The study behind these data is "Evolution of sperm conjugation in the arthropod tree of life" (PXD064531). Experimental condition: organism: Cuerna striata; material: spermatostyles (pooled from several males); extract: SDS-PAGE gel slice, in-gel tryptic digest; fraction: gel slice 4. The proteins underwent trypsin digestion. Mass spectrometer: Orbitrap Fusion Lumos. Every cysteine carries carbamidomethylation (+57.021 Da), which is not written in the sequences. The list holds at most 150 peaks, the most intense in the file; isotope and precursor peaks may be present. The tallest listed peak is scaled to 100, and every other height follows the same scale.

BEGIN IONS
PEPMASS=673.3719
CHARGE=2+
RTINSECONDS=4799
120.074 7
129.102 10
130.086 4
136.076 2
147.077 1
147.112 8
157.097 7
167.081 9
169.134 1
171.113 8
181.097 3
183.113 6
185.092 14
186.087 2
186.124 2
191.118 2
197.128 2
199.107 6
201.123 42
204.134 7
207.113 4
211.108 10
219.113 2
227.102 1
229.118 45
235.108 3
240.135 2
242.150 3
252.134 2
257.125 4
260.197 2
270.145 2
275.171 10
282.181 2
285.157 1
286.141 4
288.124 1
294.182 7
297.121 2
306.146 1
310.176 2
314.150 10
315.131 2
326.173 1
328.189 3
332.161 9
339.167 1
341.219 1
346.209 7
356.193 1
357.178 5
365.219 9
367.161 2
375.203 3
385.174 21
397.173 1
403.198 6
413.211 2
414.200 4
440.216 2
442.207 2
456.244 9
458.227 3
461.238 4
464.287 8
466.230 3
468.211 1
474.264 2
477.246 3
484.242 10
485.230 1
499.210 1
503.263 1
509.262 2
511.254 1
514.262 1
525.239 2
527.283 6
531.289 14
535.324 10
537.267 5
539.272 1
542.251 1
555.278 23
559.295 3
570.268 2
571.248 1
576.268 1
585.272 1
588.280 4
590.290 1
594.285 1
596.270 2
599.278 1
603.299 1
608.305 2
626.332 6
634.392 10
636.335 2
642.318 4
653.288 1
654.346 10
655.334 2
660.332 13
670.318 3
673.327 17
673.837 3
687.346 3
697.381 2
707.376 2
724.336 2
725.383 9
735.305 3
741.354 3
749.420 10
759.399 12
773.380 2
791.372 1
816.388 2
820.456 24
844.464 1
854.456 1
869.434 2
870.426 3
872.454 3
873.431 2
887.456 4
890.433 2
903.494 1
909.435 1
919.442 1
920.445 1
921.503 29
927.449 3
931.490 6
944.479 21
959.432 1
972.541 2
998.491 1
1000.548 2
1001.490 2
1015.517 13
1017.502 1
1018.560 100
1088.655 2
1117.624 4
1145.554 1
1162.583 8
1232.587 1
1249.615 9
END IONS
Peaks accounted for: 129.102 y1-H2O, 130.086 y1-NH3, 147.112 y1, 169.134 int(VP-CO), 171.113 int(VA), 181.097 int(PT-H2O), 191.118 int(AF-CO), 197.128 int(VP), 199.107 int(PT), 201.123 a2, 211.108 b2-H2O, 219.113 int(AF), 229.118 b2, 242.150 int(AVA), 252.134 int(PTA-H2O), 270.145 int(PTA), 286.141 int(ADV), 294.182 y2, 310.176 b3-H2O, 328.189 b3, 341.219 int(VAVA), 357.178 int(ADVA), 365.219 y3, 385.174 int(PTAD), 464.287 y4, 484.242 int(PTADV), 535.324 y5, 555.278 int(PTADVA), 634.392 y6, 749.420 y7, 820.456 y8, 903.494 y9-H2O, 921.503 y9, 1000.548 y10-H2O, 1018.560 y10, 1117.624 y11
Possible peptides:
1. EVVPTADVAVAFK (prob. 99%)
Formula: C62H100N14O19 | Precursor mass error: +0.2 ppm | Intensity explained: 51% | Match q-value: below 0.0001 | Protein: Malate dehydrogenase (g.25385, A0A1B6GDQ8) | Measured neutral mass: 1344.729 Da